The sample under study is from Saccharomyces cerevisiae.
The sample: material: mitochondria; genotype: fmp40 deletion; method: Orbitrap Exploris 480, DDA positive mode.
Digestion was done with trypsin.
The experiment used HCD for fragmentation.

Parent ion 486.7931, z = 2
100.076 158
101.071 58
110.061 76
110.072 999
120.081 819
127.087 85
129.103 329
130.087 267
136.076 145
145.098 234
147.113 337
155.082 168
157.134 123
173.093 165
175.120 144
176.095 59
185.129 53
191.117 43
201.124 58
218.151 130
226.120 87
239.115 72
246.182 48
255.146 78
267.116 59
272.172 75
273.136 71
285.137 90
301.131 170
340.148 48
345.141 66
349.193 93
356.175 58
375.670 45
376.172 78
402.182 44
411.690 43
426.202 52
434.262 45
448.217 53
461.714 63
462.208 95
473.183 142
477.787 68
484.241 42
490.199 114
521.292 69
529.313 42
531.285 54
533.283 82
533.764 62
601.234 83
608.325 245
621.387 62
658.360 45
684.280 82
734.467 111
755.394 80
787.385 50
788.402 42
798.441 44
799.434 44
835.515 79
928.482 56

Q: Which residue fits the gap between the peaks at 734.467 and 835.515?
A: The match is threonine (T): gap 101.048, residue mass 101.048.

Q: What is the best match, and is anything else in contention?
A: HTLHLPVR [0.95]

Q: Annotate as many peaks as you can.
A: 110.072 Imm-H; 175.120 y1+; 239.115 b2+; 477.787 precursor-H2O++; 621.387 y5+; 734.467 y6+; 835.515 y7+